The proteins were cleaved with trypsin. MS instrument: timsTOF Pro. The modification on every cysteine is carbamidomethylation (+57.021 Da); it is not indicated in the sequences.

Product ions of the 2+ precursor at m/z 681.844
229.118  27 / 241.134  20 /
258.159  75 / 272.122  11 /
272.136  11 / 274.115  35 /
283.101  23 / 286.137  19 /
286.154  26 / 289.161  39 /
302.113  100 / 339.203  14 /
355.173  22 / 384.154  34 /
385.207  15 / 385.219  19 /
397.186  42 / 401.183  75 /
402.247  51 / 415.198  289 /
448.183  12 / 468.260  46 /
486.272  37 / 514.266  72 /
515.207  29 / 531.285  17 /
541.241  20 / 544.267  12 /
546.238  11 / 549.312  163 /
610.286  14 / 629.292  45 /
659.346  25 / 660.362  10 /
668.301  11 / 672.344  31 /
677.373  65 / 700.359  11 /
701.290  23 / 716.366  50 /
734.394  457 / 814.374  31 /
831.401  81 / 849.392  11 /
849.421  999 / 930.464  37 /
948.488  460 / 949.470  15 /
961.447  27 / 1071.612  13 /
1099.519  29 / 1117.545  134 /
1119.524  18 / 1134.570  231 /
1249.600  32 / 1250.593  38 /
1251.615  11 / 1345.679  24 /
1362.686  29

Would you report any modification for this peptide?
No, none.

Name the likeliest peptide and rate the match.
{"IDWVDGQFLNR": "secure"}

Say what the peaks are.
229.12 b2, 258.16 int(WV-CO), 272.12 int(VDG), 272.14 y2-NH3, 286.15 int(WV), 289.16 y2, 302.11 int(DW), 385.22 y3-NH3, 397.19 b3-H2O, 401.18 int(DWV), 402.25 y3, 415.20 b3, 448.18 int(DGQF), 486.27 a4, 514.27 b4, 549.31 y4, 629.29 b5, 668.30 b6-H2O, 677.37 y5, 734.39 y6, 814.37 b7, 831.40 y7-H2O, 849.42 y7, 948.49 y8, 961.45 b8, 1117.55 y9-NH3, 1134.57 y9, 1249.60 y10, 1362.69 prec

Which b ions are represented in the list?
b2, b3, b4, b5, b7 and b8.

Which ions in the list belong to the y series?
y2, y3, y4, y5, y6, y7, y8, y9 and y10.